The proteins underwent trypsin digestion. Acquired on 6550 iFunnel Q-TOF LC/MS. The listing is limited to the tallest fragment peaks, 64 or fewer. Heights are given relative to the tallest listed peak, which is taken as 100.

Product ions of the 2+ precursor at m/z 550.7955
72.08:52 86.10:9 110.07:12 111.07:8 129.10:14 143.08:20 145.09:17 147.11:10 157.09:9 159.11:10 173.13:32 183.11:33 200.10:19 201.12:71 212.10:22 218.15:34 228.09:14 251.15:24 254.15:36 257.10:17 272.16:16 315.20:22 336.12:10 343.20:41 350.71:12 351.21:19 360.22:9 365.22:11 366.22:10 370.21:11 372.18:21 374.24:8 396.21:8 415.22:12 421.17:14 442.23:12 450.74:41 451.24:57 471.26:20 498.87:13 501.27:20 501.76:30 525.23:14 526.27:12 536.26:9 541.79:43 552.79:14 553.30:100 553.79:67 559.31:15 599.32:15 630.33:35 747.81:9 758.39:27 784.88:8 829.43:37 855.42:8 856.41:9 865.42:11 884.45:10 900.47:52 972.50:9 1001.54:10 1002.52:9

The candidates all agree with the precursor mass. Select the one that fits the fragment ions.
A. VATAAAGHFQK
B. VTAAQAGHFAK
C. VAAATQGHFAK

Choice B (VTAAQAGHFAK). b and y ions that find a matching peak: 8 for A, 17 for B and 7 for C.

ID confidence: 90%
Identified fragments: Imm-V 72.08, Imm-H 110.07, y1 147.11, a2 173.13, b2-18 183.11, b2 201.12, y2 218.15, b3-18 254.15, b3 272.16, b4 343.20, y3 365.22, y8(2+) 415.22, b9(2+) 442.23, y9(2+) 450.74, b5 471.26, y10(2+) 501.27, prec-18(2+) 541.79, y5 559.31, b7 599.32, y6 630.33, y7 758.39, y8 829.43, b9-18 865.42, y9 900.47